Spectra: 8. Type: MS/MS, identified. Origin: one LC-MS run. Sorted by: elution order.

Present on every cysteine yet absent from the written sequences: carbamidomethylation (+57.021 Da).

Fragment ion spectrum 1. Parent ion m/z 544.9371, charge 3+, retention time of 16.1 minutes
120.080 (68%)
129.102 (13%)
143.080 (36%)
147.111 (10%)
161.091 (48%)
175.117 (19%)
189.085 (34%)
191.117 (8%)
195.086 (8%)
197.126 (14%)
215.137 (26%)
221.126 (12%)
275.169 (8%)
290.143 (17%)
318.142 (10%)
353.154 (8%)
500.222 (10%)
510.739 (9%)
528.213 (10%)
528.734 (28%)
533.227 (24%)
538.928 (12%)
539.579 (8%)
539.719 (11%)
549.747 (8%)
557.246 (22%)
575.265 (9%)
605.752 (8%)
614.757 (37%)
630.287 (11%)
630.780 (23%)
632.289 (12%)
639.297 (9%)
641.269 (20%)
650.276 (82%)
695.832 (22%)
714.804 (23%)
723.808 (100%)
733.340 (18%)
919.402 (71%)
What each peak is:
* 129.102 = y1-H2O
* 147.111 = y1
* 215.137 = a2
* 275.169 = y2
* 510.739 = y8^2+
* 538.928 = precursor-H2O^3+
* 549.747 = b9-H2O^2+
* 575.265 = y9^2+
* 630.287 = y10-H2O^2+
* 630.780 = y10-NH3^2+
* 639.297 = y10^2+
* 695.832 = y11^2+
* 733.340 = b6-NH3
Potential peptides:
1) ELLQEHHDNIEQK (0.99)
Modifications: none
Explained intensity: 19%
Order not shown by the fragments: E1-L2, H6-E11

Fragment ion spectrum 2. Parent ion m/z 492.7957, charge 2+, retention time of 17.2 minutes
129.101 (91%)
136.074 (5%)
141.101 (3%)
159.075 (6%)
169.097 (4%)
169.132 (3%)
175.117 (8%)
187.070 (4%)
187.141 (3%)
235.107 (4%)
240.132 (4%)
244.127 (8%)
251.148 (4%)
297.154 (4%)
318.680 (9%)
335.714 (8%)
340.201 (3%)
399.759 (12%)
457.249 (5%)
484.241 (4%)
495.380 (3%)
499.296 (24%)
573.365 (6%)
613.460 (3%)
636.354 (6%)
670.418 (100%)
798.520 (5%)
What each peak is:
* 141.101 = PA-CO internal
* 159.075 = a2
* 169.097 = PA internal
* 175.117 = y1
* 187.070 = b2
* 297.154 = b3-H2O
* 335.714 = y6^2+
* 399.759 = y7^2+
* 573.365 = y5
* 670.418 = y6
* 798.520 = y7
Potential peptides:
1) GEKPALLTR (0.95)
Modifications: none
Explained intensity: 47%
Order not shown by the fragments: G1-E2, A5-T8

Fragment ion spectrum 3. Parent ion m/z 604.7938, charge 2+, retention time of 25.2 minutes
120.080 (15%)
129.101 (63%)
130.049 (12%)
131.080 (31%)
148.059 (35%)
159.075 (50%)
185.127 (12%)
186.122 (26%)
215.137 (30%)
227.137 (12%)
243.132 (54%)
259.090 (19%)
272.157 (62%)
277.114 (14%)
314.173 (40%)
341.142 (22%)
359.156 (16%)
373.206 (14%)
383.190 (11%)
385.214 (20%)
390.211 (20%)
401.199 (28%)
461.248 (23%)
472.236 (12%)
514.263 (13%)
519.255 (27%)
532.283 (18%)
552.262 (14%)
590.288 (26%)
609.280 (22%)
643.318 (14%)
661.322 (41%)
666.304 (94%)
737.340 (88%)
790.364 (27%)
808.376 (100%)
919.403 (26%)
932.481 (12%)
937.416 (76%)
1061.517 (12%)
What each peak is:
* 120.080 = immonium F
* 130.049 = y1-H2O
* 131.080 = a2
* 148.059 = y1
* 159.075 = b2
* 185.127 = AI internal
* 186.122 = GK internal
* 215.137 = IE-CO internal
* 243.132 = IE internal
* 259.090 = y2-H2O
* 272.157 = b3
* 277.114 = FE internal
* 373.206 = a4
* 383.190 = b4-H2O
* 390.211 = GGKF internal
* 401.199 = b4
* 472.236 = b5
* 552.262 = y4
* 609.280 = y5
* 666.304 = y6
* 737.340 = y7
* 790.364 = y8-H2O
* 808.376 = y8
* 919.403 = y9-H2O
* 932.481 = b10
* 937.416 = y9
* 1061.517 = b11
Potential peptides:
1) SAIEAAGGKFEE (0.99)
Modifications: none
Explained intensity: 73%
Order not shown by the fragments: S1-A2, K9-F10

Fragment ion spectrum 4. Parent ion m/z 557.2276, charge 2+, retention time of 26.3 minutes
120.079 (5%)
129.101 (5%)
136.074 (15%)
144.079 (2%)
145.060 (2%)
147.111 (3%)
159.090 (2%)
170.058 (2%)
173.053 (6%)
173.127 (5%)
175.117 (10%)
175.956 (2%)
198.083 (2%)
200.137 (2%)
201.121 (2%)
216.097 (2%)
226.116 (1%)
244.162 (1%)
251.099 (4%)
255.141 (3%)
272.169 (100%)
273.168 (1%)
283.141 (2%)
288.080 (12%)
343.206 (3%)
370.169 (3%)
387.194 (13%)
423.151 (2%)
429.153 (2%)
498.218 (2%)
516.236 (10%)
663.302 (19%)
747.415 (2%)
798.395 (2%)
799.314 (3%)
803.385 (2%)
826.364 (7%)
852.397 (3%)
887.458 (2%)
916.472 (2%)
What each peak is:
* 120.079 = immonium F
* 136.074 = immonium Y
* 145.060 = a2
* 173.053 = b2
* 175.117 = y1
* 288.080 = b3
* 370.169 = y3-NH3
* 387.194 = y3
* 516.236 = y4
* 663.302 = y5
* 826.364 = y6
Potential peptides:
1) DGDYFEPDR (0.95)
2) DGDYFEDPR (0.05)
Two adjacent residues could be the other way round.
Modifications: none
Explained intensity: 39%
Order not shown by the fragments: D1-G2, P7-D8

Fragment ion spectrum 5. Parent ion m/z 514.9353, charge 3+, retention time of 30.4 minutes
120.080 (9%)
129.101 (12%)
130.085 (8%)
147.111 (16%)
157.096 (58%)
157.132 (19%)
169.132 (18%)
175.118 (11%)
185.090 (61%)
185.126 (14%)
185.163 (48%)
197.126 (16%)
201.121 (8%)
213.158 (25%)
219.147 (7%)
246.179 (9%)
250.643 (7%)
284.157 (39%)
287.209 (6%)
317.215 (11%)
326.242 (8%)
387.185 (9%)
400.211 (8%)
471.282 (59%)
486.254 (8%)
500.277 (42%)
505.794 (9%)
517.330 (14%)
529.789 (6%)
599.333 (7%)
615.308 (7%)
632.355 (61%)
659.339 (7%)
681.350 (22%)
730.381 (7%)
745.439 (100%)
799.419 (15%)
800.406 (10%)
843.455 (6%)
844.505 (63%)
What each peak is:
* 175.118 = y1
* 185.163 = a2
* 213.158 = b2
* 250.643 = y4^2+
* 326.242 = b3
* 500.277 = y4
* 615.308 = y5
Potential peptides:
1) VILVGTCGQDPEVR (0.90)
Modifications: only the fixed ones
Explained intensity: 17%
Order not shown by the fragments: V1-I2, V4-Q9, P11-V13

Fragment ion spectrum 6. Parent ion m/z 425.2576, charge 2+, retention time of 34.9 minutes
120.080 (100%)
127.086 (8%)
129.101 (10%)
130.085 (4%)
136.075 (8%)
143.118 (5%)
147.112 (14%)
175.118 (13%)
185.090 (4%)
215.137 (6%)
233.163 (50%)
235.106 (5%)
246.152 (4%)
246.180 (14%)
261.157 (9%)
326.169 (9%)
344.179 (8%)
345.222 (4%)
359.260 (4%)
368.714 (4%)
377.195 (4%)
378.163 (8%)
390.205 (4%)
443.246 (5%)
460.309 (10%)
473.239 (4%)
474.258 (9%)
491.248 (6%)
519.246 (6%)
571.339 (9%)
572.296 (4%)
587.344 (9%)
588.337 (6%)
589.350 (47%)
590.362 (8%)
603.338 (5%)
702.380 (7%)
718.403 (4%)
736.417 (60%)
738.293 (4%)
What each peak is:
* 120.080 = immonium F
* 129.101 = y1-H2O
* 130.085 = y1-NH3
* 147.112 = y1
* 215.137 = TL internal
* 233.163 = a2
* 246.180 = y2
* 261.157 = b2
* 326.169 = ETL-H2O internal
* 344.179 = ETL internal
* 359.260 = y3
* 368.714 = y6^2+
* 378.163 = FET internal
* 390.205 = b3
* 443.246 = ETLV internal
* 460.309 = y4
* 473.239 = b4-H2O
* 491.248 = b4
* 571.339 = y5-H2O
* 589.350 = y5
* 718.403 = y6-H2O
* 736.417 = y6
Potential peptides:
1) LFETLVK (0.99)
Modifications: none
Explained intensity: 78%
Order not shown by the fragments: none

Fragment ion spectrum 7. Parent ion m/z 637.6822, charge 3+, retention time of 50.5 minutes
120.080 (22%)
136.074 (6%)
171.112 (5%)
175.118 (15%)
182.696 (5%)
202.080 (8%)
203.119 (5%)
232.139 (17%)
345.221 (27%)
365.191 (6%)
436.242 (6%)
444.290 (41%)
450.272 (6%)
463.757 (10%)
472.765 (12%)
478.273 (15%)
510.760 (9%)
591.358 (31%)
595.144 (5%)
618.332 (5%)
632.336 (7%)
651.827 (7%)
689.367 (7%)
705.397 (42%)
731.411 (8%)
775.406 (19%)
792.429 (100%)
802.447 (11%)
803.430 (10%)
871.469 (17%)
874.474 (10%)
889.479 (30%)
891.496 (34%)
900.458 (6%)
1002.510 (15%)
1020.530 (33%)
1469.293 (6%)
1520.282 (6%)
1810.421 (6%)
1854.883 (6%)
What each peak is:
* 120.080 = immonium F
* 171.112 = b2
* 175.118 = y1
* 202.080 = SN internal
* 232.139 = y2
* 345.221 = y3
* 365.191 = GIGH internal
* 436.242 = b10-H2O^2+
* 444.290 = y4
* 478.273 = b5
* 510.760 = b11^2+
* 591.358 = y5
* 651.827 = b14-H2O^2+
* 705.397 = y6
* 731.411 = b8
* 775.406 = y7-NH3
* 792.429 = y7
* 802.447 = b9
* 871.469 = b10-H2O
* 874.474 = y8-NH3
* 889.479 = b10
* 891.496 = y8
* 1002.510 = b11-H2O
* 1020.530 = b11
Potential peptides:
1) LGIGHPGVASMVSNFVLGR (0.99)
Modifications: none
Explained intensity: 83%
Order not shown by the fragments: L1-G2, I3-H5, P6-V8

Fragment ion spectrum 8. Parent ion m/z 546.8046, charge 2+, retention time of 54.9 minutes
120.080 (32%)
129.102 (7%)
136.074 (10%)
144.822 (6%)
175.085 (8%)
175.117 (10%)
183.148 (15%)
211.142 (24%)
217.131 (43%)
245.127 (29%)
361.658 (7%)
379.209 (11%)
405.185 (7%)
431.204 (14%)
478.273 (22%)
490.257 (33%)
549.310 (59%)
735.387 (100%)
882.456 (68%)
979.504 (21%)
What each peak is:
* 120.080 = immonium F
* 175.117 = y1
* 183.148 = a2
* 211.142 = b2
* 217.131 = PF-CO internal
* 245.127 = PF internal
* 379.209 = y3
* 405.185 = FWA internal
* 431.204 = PFW internal
* 478.273 = y4
* 490.257 = y8^2+
* 549.310 = y5
* 735.387 = y6
* 882.456 = y7
* 979.504 = y8
Potential peptides:
1) LPFWAVFGR (0.99)
Modifications: none
Explained intensity: 93%
Order not shown by the fragments: F7-G8

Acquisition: Protein cleavage by trypsin. The measurements used Orbitrap Exploris 480 as the mass spectrometer and HCD for fragmentation.